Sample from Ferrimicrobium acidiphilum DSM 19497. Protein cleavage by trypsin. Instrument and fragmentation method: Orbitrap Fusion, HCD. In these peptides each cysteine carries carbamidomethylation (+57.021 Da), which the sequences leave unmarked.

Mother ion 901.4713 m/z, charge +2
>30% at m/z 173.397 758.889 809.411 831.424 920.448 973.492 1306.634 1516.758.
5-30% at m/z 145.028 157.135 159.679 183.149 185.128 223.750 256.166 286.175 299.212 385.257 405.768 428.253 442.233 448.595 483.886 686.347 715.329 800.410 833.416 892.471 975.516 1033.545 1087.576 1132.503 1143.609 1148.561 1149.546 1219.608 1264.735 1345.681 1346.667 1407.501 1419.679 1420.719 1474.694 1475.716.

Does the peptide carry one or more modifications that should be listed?
No reportable modification.

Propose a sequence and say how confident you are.
1) LATPLSADISFGEDPLR (confidence 0.99)

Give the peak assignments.
157.135 [a2] | 185.128 [b2] | 286.175 [b3] | 385.257 [y3] | 686.347 [y6] | 758.889 [y14++] | 800.410 [y15-H2O++] | 809.411 [y15++] | 833.416 [y7] | 892.471 [parent-H2O++] | 920.448 [y8] | 1033.545 [y9] | 1148.561 [y10] | 1219.608 [y11] | 1306.634 [y12] | 1516.758 [y14]